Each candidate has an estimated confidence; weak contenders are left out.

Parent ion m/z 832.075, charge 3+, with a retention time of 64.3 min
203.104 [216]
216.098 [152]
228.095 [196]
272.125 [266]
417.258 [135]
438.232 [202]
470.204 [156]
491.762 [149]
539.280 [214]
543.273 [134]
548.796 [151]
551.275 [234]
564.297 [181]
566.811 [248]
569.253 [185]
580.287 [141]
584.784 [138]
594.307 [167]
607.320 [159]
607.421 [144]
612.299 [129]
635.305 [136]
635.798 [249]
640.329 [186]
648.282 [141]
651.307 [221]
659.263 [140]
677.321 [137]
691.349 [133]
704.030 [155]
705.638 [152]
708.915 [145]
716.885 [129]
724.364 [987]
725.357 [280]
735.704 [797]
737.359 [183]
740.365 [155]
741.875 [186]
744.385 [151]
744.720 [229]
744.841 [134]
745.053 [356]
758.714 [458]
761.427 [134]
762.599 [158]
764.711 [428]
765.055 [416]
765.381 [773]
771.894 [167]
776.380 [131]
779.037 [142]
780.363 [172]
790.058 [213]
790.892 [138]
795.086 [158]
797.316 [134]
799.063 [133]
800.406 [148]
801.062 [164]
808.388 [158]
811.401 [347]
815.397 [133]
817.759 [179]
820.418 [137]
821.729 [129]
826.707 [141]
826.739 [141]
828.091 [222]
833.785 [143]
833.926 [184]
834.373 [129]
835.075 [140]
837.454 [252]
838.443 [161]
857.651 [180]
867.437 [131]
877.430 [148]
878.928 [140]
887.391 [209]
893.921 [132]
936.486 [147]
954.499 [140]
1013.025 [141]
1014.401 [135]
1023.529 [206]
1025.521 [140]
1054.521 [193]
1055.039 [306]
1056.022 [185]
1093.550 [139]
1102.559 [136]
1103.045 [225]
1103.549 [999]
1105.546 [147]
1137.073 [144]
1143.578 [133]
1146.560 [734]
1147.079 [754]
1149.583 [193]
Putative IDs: {"TTSPEALEIHGSFTWLGQTQYK": "90%"}
Monoisotopic mass: 2493.2176 Da | Cleavages seen: 10 of 21 | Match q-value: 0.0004 | Protein match: Trafficking protein particle complex subunit 8 (TRAPPC8, Q9Y2L5) | Protein positions: 1356-1377 | Protein's organism: Homo sapiens | Precursor neutral mass: 2493.203 Da | Residues the ladder does not order: E5-A6, L7-S12, F13-T14, G17-Q18, Q20-K22
Ion assignments: 203.104: b_2, 272.125: b_3-H2O, 438.232: y_3, 539.280: y_4, 569.253: b_6-H2O, 612.299: b_12 2+, 724.364: y_6, 735.704: y_19 3+, 764.711: y_20 3+, 820.418: y_7-NH3, 837.454: y_7, 954.499: y_16 2+, 1023.529: y_8, 1054.521: y_18 2+, 1103.045: y_19 2+, 1146.560: y_20 2+

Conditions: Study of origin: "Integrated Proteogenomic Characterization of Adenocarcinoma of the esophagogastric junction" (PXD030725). In terms of species, the sample is from Homo sapiens. Experimental condition: material: esophagogastric junction tissue. The digesting enzyme was trypsin. Mass spectrometer: autoflex.